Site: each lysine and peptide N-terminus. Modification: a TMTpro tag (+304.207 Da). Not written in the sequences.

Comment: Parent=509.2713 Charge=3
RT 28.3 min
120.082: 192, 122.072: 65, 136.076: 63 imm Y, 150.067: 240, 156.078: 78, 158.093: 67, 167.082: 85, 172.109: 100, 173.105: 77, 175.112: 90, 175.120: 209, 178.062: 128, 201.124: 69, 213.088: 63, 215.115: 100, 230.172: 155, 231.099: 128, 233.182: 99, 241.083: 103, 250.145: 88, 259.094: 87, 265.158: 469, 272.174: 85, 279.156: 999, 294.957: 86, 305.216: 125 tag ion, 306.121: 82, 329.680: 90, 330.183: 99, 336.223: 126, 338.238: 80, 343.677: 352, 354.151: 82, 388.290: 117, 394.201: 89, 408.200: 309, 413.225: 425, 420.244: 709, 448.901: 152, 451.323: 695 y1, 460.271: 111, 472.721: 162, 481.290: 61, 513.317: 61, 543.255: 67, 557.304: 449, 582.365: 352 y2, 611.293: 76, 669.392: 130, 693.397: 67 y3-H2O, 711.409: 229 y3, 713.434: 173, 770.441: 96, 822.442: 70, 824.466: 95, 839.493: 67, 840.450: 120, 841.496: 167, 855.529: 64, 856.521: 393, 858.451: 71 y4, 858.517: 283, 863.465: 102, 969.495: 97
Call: YAEM[Oxidation]EMK (probable)
Modified residues: oxidation on M4 | Chemical formula: C54[13C]14H110N10[15N]4O20S2 | Calculated mass: 1524.7813 Da | Bonds covered: 4 of 6 | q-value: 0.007 | Protein's organism: Mus musculus | Neutral mass: 1524.792 Da

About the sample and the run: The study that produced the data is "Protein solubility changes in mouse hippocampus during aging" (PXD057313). The sample derives from Mus musculus. Enzyme: trypsin. Recorded with HCD fragmentation (instrument: Orbitrap Exploris 480).